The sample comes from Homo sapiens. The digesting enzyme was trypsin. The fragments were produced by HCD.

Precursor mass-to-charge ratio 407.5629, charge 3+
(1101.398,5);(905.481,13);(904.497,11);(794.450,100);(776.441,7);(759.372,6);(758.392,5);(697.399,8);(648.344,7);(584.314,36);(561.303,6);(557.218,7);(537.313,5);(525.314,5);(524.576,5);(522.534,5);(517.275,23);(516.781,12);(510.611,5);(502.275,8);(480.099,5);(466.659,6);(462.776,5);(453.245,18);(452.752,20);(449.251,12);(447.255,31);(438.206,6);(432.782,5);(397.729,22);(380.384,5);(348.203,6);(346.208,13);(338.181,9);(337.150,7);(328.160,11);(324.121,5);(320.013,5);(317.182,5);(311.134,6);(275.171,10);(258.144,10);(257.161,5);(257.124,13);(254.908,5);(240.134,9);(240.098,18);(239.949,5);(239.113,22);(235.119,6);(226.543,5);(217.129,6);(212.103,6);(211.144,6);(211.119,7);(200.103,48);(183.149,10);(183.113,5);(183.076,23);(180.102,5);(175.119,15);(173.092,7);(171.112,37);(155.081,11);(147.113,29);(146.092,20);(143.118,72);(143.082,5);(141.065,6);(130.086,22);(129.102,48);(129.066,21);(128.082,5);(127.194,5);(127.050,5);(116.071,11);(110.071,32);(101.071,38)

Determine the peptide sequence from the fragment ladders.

Precursor: m/z 407.5629; charge: 3+; neutral mass: 1219.667 Da.

y series, read from the C-terminus, starting from water plus a proton (19.018):
y1 147.113: +128.095 = K
y2 275.171: +128.058 = Q
y3 346.208: +71.037 = A
y4 447.255: +101.047 = T
y5 584.314: +137.059 = H
y6 697.399: +113.085 = L/I
y7 794.450: +97.051 = P
What is left from the last y ion to MH+: 426.22 = a stretch that the mass alone does not identify

Reading, N- to C-terminus: <gap 426.22>PLHTAQK (unresolved stretches are given as masses). Each L may be isoleucine.

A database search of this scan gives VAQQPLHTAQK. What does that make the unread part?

Gap 426.22 -> VAQQ (426.223)
Calculated mass 1219.667 Da; observed 1219.667 Da.

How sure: 99%
Peaks accounted for: imm(Q) (101.071), imm(H) (110.071), y1-H2O (129.102), y1-NH3 (130.086), a2 (143.118), y1 (147.113), internal TA-H2O (155.081), b2 (171.112), internal TA (173.092), internal PL-CO (183.149), internal AQ (200.103), internal HT-CO (211.119), internal PL (211.144), internal HT (239.113), internal QQ (257.124), y2-H2O (257.161), y2-NH3 (258.144), y2 (275.171), internal AQQ (328.160), y3 (346.208), internal PLH (348.203), y7²⁺ (397.729), internal HTAQ (438.206), y4 (447.255), internal PLHT (449.251), y8-H2O²⁺ (452.752), y8-NH3²⁺ (453.245), y9-H2O²⁺ (516.781), y9-NH3²⁺ (517.275), y10²⁺ (561.303), y5 (584.314), internal PLHTAQ (648.344), y6 (697.399), y7-H2O (776.441), y7 (794.450), y8-H2O (904.497), y8-NH3 (905.481)